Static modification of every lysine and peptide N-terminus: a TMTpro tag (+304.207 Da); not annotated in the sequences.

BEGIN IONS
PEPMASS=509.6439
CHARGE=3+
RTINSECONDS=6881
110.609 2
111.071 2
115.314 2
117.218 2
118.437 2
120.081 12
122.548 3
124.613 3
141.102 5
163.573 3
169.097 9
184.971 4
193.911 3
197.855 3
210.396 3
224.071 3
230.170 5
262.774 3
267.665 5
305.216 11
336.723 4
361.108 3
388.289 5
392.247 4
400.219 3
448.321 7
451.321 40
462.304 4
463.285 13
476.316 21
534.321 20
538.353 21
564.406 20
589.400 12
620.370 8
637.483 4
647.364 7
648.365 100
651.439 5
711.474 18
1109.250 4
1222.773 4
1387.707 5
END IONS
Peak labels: {"451.321": "y1 +K", "564.406": "y2 +L", "711.474": "y3 +F", "392.247": "b1 +S", "463.285": "b2 +A", "534.321": "b3 +A", "648.365": "b4 +N", "620.370": "a4", "141.102": "internal PA-CO", "169.097": "internal PA", "120.081": "immonium F", "305.216": "whole tag"}
Call: SAANPAFLK (confidence 0.99)
Monoisotopic mass: 1525.9114 Da | Precursor error: -1.0 ppm | Matched intensity: 62% | Backbone bonds with an ion: 7 of 8 | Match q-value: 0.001 | Taxon: Mus musculus | Precursor neutral mass: 1525.910 Da

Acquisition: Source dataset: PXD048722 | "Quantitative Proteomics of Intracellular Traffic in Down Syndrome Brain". The sample material stems from Mus musculus. Proteins were subjected to digestion with trypsin. These spectra were measured on Orbitrap Fusion.